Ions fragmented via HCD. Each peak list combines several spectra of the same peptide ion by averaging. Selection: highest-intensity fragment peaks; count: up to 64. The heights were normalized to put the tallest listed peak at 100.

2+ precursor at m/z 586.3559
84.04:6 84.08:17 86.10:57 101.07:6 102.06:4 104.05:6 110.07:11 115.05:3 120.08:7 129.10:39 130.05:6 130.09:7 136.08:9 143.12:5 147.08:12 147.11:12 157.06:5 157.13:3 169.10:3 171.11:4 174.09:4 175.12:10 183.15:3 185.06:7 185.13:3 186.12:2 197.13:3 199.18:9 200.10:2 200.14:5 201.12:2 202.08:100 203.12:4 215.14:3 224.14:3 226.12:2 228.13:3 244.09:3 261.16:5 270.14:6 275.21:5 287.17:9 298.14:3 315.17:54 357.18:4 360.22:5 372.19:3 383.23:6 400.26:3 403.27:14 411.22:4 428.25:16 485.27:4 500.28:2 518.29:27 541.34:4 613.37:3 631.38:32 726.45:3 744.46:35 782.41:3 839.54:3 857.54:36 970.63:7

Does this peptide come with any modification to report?
Yep: deamidation on N7.

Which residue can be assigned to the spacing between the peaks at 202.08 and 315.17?
The difference is 113.09, which corresponds to leucine or isoleucine (L/I), residue mass 113.08.

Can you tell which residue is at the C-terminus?
Lysine, K.

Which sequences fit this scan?
SNILIIN(deam)GAKK - 99%

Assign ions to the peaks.
84.08 [imm(K-NH3)], 86.10 [imm(L/I)], 129.10 [y1-H2O], 130.09 [y1-NH3], 147.11 [y1], 174.09 [a2], 185.06 [b2-NH3], 200.14 [internal AK], 202.08 [b2], 228.13 [internal NI], 244.09 [internal N(deam)GA], 275.21 [y2], 287.17 [a3], 298.14 [b3-NH3], 315.17 [b3], 357.18 [internal IN(deam)GA], 372.19 [internal N(deam)GAK], 400.26 [a4], 403.27 [y4], 411.22 [b4-NH3], 428.25 [b4], 518.29 [y5], 541.34 [b5], 631.38 [y6], 744.46 [y7], 857.54 [y8], 970.63 [y9]

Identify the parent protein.
NADPH:quinone oxidoreductase MdaB (mdaB, P0AEY5), residues 2 to 12.

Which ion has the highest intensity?
mz=202.08; ion=b2; description=the first 2 residues (SN), charge 1+

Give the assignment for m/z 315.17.
You are looking at b3 at m/z 315.17, which corresponds to the first 3 residues (SNI), charge 1+.